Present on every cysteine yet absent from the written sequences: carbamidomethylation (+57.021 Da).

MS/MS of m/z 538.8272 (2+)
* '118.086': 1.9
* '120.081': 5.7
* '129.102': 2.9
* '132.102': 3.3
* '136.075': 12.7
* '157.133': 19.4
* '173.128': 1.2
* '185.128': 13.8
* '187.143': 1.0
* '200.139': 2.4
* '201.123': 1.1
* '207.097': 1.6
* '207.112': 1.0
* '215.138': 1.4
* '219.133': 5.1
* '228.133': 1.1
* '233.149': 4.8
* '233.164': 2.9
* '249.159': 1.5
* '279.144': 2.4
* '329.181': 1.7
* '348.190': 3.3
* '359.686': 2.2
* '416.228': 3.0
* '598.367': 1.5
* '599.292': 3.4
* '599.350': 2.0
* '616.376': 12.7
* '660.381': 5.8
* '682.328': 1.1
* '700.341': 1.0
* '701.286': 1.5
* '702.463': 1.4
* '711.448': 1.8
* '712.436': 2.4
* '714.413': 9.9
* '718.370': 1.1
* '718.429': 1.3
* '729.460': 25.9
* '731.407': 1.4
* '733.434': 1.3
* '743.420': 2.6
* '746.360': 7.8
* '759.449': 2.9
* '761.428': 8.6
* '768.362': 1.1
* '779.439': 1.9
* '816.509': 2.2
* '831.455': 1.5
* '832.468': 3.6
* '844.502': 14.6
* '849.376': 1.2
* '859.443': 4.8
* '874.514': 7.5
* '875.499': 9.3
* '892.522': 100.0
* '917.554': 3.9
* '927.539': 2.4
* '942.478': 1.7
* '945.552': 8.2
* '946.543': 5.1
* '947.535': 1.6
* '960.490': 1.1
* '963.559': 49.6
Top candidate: LAYLRLNTL
Confidence: confident
Mods: none; Molecular formula: C50H85N13O13; Mass error: +0.8 ppm; Share of listed intensity explained: 74%; Cleavages seen: 6 of 8; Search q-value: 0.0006; Protein match: Retinoblastoma-associated protein (RB1, P06400); Position in protein: 657-665; Observed mass: 1075.640 Da; Order taken from the database: R5-N7
Fragment assignments:
* 132.102 = y1
* 136.075 = imm. Y
* 157.133 = a2
* 185.128 = b2
* 200.139 = LN-28 internal
* 215.138 = y2-18
* 228.133 = LN internal
* 233.149 = y2
* 329.181 = y3-18
* 348.190 = b3
* 598.367 = y5-18
* 599.350 = y5-17
* 616.376 = y5
* 711.448 = y6-18
* 712.436 = y6-17
* 729.460 = y6
* 816.509 = a7
* 844.502 = b7
* 874.514 = y7-18
* 875.499 = y7-17
* 892.522 = y7
* 917.554 = a8
* 927.539 = b8-18
* 945.552 = b8
* 963.559 = y8

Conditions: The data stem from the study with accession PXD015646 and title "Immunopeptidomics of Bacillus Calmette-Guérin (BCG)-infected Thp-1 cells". The study looks for mycobacterial peptides presented by HLA molecules on THP-1 macrophages infected with BCG, to find new tuberculosis vaccine antigens. HLA class I (W6/32) peptides were eluted from infected cells under several conditions (live or heat-killed BCG, with or without IFN-gamma plus anti-IL10, harvested at 1 or 7 days). Each sample was split into two HPLC fraction pools. Sample details: organism: Homo sapiens infected with Mycobacterium bovis BCG; strain: THP-1; material: macrophage-like cells (PMA-differentiated); treatment: infection with BCG-GFP; extract: HLA class I-bound peptides (W6/32 immunoprecipitation); fraction: pooled odd HPLC fractions. The analysis was done without digesting the sample with a protease. Mass spectrometer used: Orbitrap Fusion Lumos.